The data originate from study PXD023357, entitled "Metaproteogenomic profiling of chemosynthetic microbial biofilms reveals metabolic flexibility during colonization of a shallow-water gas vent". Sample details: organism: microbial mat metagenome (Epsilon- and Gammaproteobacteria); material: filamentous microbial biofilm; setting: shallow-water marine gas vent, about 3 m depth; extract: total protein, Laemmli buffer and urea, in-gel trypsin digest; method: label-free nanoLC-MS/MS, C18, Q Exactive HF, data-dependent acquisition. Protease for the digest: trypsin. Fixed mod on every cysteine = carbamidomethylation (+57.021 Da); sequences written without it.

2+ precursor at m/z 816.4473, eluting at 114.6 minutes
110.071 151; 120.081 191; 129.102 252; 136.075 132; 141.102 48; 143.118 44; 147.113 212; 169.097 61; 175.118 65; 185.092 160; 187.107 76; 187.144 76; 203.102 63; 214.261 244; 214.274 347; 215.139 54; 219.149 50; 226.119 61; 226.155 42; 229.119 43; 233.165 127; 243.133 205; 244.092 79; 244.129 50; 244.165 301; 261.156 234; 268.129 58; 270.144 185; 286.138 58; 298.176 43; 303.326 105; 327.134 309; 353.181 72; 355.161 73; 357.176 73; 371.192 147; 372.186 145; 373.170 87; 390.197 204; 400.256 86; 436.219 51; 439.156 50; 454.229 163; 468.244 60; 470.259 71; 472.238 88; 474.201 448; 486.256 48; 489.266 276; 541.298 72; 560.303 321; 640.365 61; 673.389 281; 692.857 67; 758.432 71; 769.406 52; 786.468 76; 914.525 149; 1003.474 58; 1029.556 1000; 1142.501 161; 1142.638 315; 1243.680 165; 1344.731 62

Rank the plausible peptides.
VSTTTLN(+0.98)GAILAVENK
Reliability: confident, 99%

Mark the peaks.
- y1-H2O, 129.102
- y1, 147.113
- b2-H2O, 169.097
- int TT-H2O, 185.092
- b2, 187.107
- int TL-CO, 187.144
- int TT, 203.102
- int TL, 215.139
- int LN(+0.98), 229.119
- int EN, 244.092
- y2-NH3, 244.129
- y2, 261.156
- b3-H2O, 270.144
- int LN(+0.98)G, 286.138
- int LN(+0.98)GA, 357.176
- b4-H2O, 371.192
- y3-H2O, 372.186
- y3-NH3, 373.170
- y3, 390.197
- b5-H2O, 472.238
- y4, 489.266
- y5, 560.303
- y6, 673.389
- y7, 786.468
- y9, 914.525
- y10, 1029.556
- y11, 1142.638
- y12, 1243.680
- y13, 1344.731

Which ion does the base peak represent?
The ion at m/z 1029.556 is y10, corresponding to the last 10 residues (NGAILAVENK), charge 1+.

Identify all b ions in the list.
b2.

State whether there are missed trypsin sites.
There are none.